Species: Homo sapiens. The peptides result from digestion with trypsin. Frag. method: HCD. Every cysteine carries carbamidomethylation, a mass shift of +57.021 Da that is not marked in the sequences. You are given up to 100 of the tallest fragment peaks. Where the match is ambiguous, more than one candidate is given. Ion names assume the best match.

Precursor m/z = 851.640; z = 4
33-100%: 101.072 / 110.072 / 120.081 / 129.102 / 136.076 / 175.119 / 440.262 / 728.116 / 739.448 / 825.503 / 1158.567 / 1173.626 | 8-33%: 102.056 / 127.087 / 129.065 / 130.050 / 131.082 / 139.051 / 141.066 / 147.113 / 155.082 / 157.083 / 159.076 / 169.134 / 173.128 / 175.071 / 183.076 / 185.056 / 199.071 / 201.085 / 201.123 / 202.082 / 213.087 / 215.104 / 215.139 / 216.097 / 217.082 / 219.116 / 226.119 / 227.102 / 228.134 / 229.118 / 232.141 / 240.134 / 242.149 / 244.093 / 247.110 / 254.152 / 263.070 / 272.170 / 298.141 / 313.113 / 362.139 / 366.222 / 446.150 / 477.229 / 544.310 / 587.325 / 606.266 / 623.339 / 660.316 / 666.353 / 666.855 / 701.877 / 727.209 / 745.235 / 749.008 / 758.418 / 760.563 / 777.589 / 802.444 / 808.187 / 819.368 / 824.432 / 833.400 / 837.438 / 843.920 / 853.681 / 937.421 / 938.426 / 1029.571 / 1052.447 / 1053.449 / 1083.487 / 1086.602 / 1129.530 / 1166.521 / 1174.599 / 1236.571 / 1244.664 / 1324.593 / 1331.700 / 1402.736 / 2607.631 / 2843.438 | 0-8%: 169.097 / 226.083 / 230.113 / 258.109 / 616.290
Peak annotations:
y1 175.119
y2 272.170
y4 440.262
y8 825.503
y10 1029.571
y11 1086.602
y12 1173.626
y12++ 587.325
y13 1244.664
y14 1331.700
y14++ 666.353
y15 1402.736
y15++ 701.877
y16++ 758.418
y18++ 837.438
b4 446.150
b2-H2O 185.056
b3-H2O 313.113
a2 175.071
int SGG 202.082
int ASG 216.097
int ASA 230.113
Q immonium 101.072
E immonium 102.056
H immonium 110.072
F immonium 120.081
y14++ 13C 666.855
Assignment: DSQDASAEQSDHDDEVASLASASGGFGTKVPAPR picked at isotope +1, 90%
Mods: none
Elemental formula: C139H216N42O58
Share of listed intensity explained: 40%
Bonds covered: 13 of 33
Protein match: Enhancer of mRNA-decapping protein 4 (EDC4, Q6P2E9)
Protein positions: 870-903
Organism: Homo sapiens
Measured neutral mass: 3402.531 Da (M+1 peak)
Stretches of unproven order: D1-D4, A5-V16, A17-S18, G25-F26, G27-V30, P31-A32